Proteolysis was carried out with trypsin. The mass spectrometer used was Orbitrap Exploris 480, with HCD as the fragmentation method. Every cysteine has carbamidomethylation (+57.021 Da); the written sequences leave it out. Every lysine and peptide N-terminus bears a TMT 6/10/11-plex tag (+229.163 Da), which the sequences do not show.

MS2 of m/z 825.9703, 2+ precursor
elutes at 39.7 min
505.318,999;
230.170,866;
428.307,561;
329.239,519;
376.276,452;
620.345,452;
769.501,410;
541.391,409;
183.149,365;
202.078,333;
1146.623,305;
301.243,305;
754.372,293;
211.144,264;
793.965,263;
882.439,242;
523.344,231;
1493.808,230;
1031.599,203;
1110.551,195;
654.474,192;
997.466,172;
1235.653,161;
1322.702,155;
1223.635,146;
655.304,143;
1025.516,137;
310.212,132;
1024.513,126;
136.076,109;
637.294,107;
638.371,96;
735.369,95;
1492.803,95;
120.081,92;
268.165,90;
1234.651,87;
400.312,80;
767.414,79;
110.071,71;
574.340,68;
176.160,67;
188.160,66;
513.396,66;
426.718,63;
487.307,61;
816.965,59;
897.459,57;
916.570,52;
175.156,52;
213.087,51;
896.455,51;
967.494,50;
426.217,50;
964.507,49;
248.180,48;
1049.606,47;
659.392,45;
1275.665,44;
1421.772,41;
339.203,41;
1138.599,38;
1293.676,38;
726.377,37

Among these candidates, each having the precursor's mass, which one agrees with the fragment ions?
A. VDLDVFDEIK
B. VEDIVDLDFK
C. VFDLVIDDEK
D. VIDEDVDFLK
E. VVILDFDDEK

Best fit: E

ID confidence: confident
Labelled peaks: 120.081 = F immonium | 230.170 = tag ion | 301.243 = a1 | 329.239 = b1 | 376.276 = y1 | 400.312 = a2 | 428.307 = b2 | 487.307 = y2-H2O | 505.318 = y2 | 513.396 = a3 | 541.391 = b3 | 620.345 = y3 | 654.474 = b4 | 735.369 = y4 | 769.501 = b5 | 816.965 = precursor-H2O²⁺ | 882.439 = y5 | 916.570 = b6 | 997.466 = y6 | 1031.599 = b7 | 1110.551 = y7 | 1146.623 = b8 | 1223.635 = y8 | 1275.665 = b9 | 1322.702 = y9